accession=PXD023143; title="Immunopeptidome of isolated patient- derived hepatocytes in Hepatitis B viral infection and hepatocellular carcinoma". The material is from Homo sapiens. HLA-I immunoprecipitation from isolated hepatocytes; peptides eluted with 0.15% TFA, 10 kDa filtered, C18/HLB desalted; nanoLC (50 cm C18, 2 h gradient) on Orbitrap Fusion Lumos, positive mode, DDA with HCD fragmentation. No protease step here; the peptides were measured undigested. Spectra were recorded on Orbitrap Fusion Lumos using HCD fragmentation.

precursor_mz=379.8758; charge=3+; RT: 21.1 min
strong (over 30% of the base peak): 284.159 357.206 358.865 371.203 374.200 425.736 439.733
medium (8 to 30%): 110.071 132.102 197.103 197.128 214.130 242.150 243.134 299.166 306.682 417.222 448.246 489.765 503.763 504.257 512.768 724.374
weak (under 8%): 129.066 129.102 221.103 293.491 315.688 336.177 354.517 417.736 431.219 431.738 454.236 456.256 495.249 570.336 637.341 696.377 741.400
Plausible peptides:
  GRIEREHQI	99%
Modified residues: none
Elemental formula: C47H80N18O15
Matched intensity: 44%
Precursor neutral mass: 1136.606 Da
Identified fragments: 439.733 -> b7++, 371.203 -> b6++, 374.200 -> prec-NH3+++, 110.071 -> immonium H, 242.150 -> y2-H2O+, 306.682 -> b5++, 243.134 -> y2-NH3+, 503.763 -> b8++, 724.374 -> b6-NH3+, 197.103 -> b2-NH3+, 132.102 -> y1+, 214.130 -> b2+, 456.256 -> b4+, 431.219 -> b7-NH3++, 741.400 -> b6+, 495.249 -> b8-NH3++, 454.236 -> y7-NH3++